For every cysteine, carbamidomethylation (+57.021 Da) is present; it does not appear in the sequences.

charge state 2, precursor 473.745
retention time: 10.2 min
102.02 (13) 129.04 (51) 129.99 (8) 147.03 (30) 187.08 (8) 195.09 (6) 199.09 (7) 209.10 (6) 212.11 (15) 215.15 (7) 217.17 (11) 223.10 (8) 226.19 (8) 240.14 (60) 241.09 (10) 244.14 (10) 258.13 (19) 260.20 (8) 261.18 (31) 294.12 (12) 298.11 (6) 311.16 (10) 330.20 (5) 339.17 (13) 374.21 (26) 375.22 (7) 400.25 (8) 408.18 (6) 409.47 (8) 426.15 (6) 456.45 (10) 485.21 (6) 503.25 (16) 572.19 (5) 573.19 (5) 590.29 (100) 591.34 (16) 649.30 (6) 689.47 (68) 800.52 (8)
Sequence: EQVSELNK (very high)
Calculated mass: 945.4767 Da; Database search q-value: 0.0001; Measured neutral mass: 945.475 Da
Fragment annotation:
102.02 (13)(a1) 129.04 (51)(y1-H2O) 129.99 (8)(unassigned) 147.03 (30)(y1) 187.08 (8)(unassigned) 195.09 (6)(unassigned) 199.09 (7)(unassigned) 209.10 (6)(unassigned) 212.11 (15)(unassigned) 215.15 (7)(unassigned) 217.17 (11)(unassigned) 223.10 (8)(unassigned) 226.19 (8)(unassigned) 240.14 (60)(b2-H2O) 241.09 (10)(unassigned) 244.14 (10)(y2-NH3) 258.13 (19)(b2) 260.20 (8)(unassigned) 261.18 (31)(y2) 294.12 (12)(unassigned) 298.11 (6)(unassigned) 311.16 (10)(unassigned) 330.20 (5)(unassigned) 339.17 (13)(b3-H2O) 374.21 (26)(y3) 375.22 (7)(y3 iso1) 400.25 (8)(y7-H2O++) 408.18 (6)(unassigned) 409.47 (8)(y7++) 426.15 (6)(b4-H2O) 456.45 (10)(unassigned) 485.21 (6)(y4-H2O) 503.25 (16)(y4) 572.19 (5)(unassigned) 573.19 (5)(unassigned) 590.29 (100)(y5) 591.34 (16)(y5 iso1) 649.30 (6)(unassigned) 689.47 (68)(y6) 800.52 (8)(b7)

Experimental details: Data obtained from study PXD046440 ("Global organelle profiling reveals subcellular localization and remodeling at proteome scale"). Species in the dataset: Homo sapiens and Human coronavirus OC43. Digestion enzyme: trypsin. The peptide ions were fragmented by HCD; the mass spectrometer was Orbitrap Fusion Lumos. Fragments were measured at unit resolution, so match them within 0.5 m/z.